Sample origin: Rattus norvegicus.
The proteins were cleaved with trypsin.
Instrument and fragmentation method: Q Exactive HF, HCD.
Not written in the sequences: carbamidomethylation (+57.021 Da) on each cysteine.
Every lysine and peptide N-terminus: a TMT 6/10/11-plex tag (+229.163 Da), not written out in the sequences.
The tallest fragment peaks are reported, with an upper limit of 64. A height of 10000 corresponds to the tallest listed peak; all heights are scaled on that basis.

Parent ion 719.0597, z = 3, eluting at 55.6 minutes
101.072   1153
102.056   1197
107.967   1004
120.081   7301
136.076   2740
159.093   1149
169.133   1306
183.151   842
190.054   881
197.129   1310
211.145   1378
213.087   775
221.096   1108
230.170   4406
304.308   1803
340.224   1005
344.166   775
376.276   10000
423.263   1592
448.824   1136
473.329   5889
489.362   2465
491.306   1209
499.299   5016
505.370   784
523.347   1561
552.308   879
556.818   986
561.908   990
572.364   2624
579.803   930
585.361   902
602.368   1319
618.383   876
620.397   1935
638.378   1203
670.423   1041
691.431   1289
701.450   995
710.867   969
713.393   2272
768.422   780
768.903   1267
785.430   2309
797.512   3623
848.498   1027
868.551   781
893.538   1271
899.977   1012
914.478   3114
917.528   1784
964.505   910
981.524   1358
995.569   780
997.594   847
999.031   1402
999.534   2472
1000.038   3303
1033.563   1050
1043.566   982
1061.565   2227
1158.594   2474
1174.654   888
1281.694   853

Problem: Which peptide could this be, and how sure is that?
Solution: MLPVDEFLPVM(ox)FDK (prob. 99%)

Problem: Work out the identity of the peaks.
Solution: immonium E at 102.056, immonium F at 120.081, cleaved tag at 230.170, internal-PVM(ox) at 344.166, y1 at 376.276, y2 at 491.306, y3 at 638.378, b4 at 670.423, parent-NH3³⁺ at 713.393, b5 at 785.430, b6 at 914.478, y6-NH3 at 964.505, y6 at 981.524, a7 at 1033.563, b7-H2O at 1043.566, b7 at 1061.565, b8 at 1174.654

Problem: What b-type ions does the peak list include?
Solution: b4, b5, b6, b7 and b8.

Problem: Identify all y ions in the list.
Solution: y1, y2, y3 and y6.